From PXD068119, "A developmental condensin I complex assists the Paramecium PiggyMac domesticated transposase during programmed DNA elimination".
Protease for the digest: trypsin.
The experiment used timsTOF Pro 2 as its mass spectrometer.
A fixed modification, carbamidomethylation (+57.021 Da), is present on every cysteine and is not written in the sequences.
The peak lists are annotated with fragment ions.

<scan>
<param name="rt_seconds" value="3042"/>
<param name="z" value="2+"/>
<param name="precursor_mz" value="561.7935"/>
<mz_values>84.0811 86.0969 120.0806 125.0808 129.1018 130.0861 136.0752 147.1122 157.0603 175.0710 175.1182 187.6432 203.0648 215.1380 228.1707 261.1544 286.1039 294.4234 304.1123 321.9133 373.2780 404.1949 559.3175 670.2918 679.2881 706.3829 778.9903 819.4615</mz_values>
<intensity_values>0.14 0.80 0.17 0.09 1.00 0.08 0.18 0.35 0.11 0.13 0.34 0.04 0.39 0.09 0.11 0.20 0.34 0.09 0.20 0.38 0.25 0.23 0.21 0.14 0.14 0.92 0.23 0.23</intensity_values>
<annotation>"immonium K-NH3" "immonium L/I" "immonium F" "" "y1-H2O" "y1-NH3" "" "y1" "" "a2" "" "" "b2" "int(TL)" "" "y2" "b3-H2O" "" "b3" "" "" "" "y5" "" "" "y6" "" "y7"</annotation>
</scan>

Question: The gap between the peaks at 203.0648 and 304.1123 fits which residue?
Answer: The match is threonine (T): gap 101.0475, residue mass 101.0477.

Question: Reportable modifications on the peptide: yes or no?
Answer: No modification to report.

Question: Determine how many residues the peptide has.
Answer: Number of residues: 10.

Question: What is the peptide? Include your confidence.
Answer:
1. SDTLFNALNK 99%

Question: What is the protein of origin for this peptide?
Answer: Uncharacterized mitochondrial protein ORF11 (P15612), residues 272 to 281.

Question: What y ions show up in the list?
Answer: y1, y2, y5, y6 and y7.